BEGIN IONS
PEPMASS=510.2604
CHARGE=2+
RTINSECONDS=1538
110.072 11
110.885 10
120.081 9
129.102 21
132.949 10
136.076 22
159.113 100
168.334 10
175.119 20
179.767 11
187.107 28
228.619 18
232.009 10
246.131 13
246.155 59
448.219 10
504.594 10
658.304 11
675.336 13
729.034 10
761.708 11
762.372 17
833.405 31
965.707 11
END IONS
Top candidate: SVASNLSDAR (confidence 0.99)
Monoisotopic mass: 1018.5043 Da
Neutral mass: 1018.506 Da
Order not shown by the fragments: S1-V2, N5-L6, S7-D8
Fragment assignments:
175.119,y1+ +R
246.155,y2+ +A
448.219,y4+ +SD
675.336,y6+ +NL
762.372,y7+ +S
833.405,y8+ +A
187.107,b2+ +SV
658.304,y6-NH3+
159.113,a2+

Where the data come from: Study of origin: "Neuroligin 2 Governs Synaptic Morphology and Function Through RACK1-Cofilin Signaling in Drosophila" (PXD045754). Sample source (organism): Drosophila melanogaster. Recorded for this sample: extract: affinity pull-down. Proteins were proteolysed with trypsin. Mass spectrometer: Q Exactive. Fragmentation method: HCD.